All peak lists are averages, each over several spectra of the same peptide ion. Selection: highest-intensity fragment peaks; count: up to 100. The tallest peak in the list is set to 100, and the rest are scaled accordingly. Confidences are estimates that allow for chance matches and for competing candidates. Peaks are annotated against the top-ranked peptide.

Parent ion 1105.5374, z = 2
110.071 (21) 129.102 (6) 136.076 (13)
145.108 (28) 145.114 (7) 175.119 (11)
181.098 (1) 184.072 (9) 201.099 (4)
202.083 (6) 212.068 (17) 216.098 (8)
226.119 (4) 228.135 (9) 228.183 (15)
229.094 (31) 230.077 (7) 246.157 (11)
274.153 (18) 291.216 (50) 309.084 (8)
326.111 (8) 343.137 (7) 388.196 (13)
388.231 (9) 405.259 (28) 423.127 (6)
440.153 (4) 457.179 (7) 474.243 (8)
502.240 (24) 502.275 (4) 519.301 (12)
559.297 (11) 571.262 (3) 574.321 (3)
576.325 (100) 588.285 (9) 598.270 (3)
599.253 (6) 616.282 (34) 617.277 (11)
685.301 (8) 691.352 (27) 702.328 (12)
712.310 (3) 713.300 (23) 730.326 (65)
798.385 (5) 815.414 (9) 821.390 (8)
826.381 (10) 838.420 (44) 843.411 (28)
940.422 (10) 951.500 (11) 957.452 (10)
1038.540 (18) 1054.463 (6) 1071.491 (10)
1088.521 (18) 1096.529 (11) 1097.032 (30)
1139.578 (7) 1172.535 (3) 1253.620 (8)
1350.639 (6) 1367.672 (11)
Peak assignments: 576.33 y4 | 730.33 b5 | 291.22 y1 | 838.42 y6 | 616.28 b4 | 229.09 NN internal | 1097.03 p-NH3++ | 145.11 whole tag | 843.41 b6 | 405.26 y2 | 691.35 y5 | 502.24 b3 | 713.30 b5-NH3 | 1038.54 y8 | 274.15 b1 | 388.20 b2 | 519.30 y3 | 702.33 a5 | 246.16 a1 | 617.28 b4 iso1 | 1096.53 p-H2O++ | 951.50 y7 | 1367.67 y11 | 559.30 y4-NH3 | 957.45 b7 | 940.42 b7-NH3 | 1071.49 b8 | 826.38 b6-NH3 | 228.14 NI internal | 815.41 a6 | 388.23 y2-NH3 | 588.29 a4 | 1253.62 y10 | 474.24 a3 | 821.39 y6-NH3 | 216.10 NT internal | 457.18 NNNN internal | 343.14 NNN internal | 1139.58 y9 | 1054.46 b8-NH3 | 599.25 b4-NH3 | 1350.64 y11-NH3 | 502.28 y3-NH3 | 201.10 NN-CO internal | 712.31 b5-H2O | 598.27 b4-H2O | 1172.54 b9
Call: (itraq4)-ENNNNINNTSIFDGNNK(itraq4)
P(correct): 99%
Modified residues: an iTRAQ 4-plex tag on the N-terminus and an iTRAQ 4-plex tag on K17 | Calculated monoisotopic mass: 2209.0603 Da | Explained intensity: 82% | Backbone bonds with an ion: 16 of 16

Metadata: Biological source: Plasmodium falciparum. How were the ions fragmented? By HCD.